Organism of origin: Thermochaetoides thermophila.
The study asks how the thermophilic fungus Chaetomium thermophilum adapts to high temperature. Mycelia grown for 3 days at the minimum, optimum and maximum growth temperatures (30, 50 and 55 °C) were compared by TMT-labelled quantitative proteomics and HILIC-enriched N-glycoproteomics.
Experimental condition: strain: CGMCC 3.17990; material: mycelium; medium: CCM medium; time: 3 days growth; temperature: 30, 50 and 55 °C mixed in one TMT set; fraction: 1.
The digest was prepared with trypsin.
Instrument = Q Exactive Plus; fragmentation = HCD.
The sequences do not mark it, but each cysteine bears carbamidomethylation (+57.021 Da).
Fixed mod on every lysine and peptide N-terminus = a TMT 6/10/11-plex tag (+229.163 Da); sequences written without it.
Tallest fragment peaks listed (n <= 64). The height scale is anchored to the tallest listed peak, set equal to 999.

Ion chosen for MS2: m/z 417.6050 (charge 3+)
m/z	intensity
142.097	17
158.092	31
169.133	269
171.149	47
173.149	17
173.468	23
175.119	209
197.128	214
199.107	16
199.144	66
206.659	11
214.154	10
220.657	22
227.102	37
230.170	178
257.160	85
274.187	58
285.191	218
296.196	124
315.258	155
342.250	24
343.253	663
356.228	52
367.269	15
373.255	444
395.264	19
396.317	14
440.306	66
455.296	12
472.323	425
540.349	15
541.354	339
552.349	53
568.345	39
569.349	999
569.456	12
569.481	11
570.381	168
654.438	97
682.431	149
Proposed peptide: LPEIPVVVR (99%)
Modified residues: only the fixed ones | Molecular formula: C56[13C]4H104N13[15N]O14 | Monoisotopic mass: 1249.7961 Da | Matched intensity: 93% | Precursor neutral mass: 1249.793 Da
What each peak is:
175.119,y(1)
274.187,y(2)
373.255,y(3)
472.323,y(4)
285.191,y(5)++
343.253,b(1)
440.306,b(2)
569.349,b(3)
682.431,b(4)
158.092,y(1)-NH3
257.160,y(2)-NH3
356.228,y(3)-NH3
455.296,y(4)-NH3
552.349,y(5)-NH3
315.258,a(1)
541.354,a(3)
654.438,a(4)
169.133,int(PV-CO)
171.149,int(VV-CO)
197.128,int(PV)
199.107,int(PE-CO)
199.144,int(VV)
227.102,int(PE)
296.196,int(PVV)
395.264,int(PVVV)
230.170,tag ion